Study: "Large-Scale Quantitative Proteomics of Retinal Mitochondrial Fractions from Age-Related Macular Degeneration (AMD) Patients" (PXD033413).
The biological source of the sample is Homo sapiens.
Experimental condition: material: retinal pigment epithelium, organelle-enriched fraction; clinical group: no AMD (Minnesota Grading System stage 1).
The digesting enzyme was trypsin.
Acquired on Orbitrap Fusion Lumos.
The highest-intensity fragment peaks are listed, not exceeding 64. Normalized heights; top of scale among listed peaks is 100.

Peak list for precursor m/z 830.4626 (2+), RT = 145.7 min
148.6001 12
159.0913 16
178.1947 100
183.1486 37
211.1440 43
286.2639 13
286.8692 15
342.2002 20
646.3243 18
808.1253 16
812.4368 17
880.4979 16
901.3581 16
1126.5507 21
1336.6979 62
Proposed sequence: IPIPLMDYILNVMK
Match confidence: 0.90
Other possibilities: none found
PTMs: none; Calculated mass: 1658.9140 Da; Precursor error: -2.0 ppm; Organism: Homo sapiens; Measured neutral mass: 1658.911 Da; Order not shown by the fragments: I1-P2, P4-L5, M6-D7, Y8-K14
Marked peaks: 1336.6979 = y11 | 211.1440 = b2 | 183.1486 = a2 | 1126.5507 = y9 | 880.4979 = y7